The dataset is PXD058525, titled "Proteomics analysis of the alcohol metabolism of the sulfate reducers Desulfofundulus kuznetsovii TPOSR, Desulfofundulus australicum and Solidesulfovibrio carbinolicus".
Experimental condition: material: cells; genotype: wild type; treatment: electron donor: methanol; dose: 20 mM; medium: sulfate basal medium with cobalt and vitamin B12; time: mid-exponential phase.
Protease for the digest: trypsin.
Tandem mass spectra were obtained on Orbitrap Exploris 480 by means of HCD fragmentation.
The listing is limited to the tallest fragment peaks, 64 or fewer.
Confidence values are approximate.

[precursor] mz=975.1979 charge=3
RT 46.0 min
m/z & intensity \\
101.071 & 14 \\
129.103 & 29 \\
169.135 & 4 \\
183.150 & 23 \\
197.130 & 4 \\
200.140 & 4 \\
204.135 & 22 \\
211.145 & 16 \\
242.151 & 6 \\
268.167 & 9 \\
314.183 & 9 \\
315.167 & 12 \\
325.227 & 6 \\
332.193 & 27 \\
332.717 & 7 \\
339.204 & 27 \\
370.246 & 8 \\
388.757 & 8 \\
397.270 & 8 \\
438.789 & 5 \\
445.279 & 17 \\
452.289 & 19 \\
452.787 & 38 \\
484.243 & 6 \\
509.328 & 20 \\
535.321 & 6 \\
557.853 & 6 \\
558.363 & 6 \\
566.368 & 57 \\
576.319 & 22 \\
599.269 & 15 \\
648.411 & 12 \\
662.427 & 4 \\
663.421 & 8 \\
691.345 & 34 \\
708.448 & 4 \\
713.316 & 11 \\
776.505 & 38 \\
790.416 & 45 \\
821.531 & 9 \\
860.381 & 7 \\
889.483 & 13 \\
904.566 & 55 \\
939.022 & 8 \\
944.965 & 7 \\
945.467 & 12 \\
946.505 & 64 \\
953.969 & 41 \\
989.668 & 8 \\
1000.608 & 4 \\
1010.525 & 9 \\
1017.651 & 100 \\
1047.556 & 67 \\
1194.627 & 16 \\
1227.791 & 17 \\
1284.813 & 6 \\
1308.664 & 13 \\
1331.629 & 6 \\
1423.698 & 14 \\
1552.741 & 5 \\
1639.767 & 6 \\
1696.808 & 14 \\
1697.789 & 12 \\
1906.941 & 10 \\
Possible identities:
- LGAKPVPLQLPIGSEDNFTGVVDMIQGK (very high)
Theoretical neutral mass: 2922.5525 Da
Bonds covered: 23 of 27
Protein: Elongation factor G (fusA, A0A4P6HNU5)
Residues the ladder does not order: L1-A3, P5-V6, G27-K28
Ions assigned: y2 +GK (204.135), y3 +Q (332.193), y4 +I (445.279), y5 +M (576.319), y6 +D (691.345), y7 +V (790.416), y8 +V (889.483), y9 +G (946.505), y10 +T (1047.556), y11 +F (1194.627), y12 +N (1308.664), y13 +D (1423.698), y14 +E (1552.741), y15 +S (1639.767), y16 +G (1696.808), y18 +PI (1906.941), y18++ (953.969), b3 +LGA (242.151), b4 +K (370.246), b6 +PV (566.368), b7 +P (663.421), b8 +L (776.505), b8++ (388.757), b9 +Q (904.566), b9++ (452.787), b10 +L (1017.651), b10++ (509.328), b11++ +P (557.853), b12 +I (1227.791), b13 +G (1284.813), b18++ (939.022), y1-H2O (129.103), y3-H2O (314.183), y3-NH3 (315.167), y18-H2O++ (944.965), internal PV-CO (169.135), internal PL-CO (183.150), internal PV (197.130), internal AK (200.140), internal PL (211.145), internal PIG (268.167), internal KPV (325.227), internal PLQ (339.204), internal PLQL (452.289), internal PIGSE (484.243), internal PIGSED (599.269), internal PVPLQL (648.411), internal PLQLPI (662.427), Imm-Q (101.071), y18-H2O++ M+1 (945.467)